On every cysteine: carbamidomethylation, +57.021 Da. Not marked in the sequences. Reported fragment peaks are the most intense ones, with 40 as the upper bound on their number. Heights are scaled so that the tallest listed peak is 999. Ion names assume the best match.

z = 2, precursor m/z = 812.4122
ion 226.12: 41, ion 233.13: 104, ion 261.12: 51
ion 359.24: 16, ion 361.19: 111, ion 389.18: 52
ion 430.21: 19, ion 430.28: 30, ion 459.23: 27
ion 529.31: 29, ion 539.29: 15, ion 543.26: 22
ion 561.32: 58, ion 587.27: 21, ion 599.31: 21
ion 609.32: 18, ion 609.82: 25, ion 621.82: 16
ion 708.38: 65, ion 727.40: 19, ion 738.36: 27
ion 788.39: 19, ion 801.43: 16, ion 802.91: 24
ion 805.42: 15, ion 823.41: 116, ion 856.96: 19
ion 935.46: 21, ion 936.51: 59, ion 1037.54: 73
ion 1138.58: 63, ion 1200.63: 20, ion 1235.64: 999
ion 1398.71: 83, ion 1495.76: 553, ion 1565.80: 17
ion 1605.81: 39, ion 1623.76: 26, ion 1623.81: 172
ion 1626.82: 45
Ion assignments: 359.24 [y3 +ALR], 430.28 [y4 +A], 561.32 [y5 +M], 708.38 [y6 +F], 823.41 [y7 +D], 936.51 [y8 +L], 1037.54 [y9 +T], 1138.58 [y10 +T], 1235.64 [y11 +P], 1398.71 [y12 +Y], 1495.76 [y13 +P], 226.12 [b3 +GAP], 389.18 [b4 +Y], 801.43 [b8], 609.32 [y11-H2O++], 609.82 [y11-NH3++], 361.19 [a4], 1623.81 [parent], 233.13 [int(PY-CO)], 261.12 [int(PY)], 459.23 [int(PYPT)]
Interpretation: GAPYPTTLDFMAALR, probability 0.99
Chemical formula: C74H114N18O21S | Monoisotopic mass: 1622.8127 Da | Error: -1.7 ppm | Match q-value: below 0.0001 | Protein match: Aminopeptidase N (CCNA_03680, A0A0H3CCT8)

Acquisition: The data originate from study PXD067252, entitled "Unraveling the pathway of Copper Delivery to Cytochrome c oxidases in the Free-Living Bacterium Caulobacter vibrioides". The biological material was derived from Caulobacter vibrioides NA1000. Enzyme: trypsin. The peptides were measured on timsTOF Pro.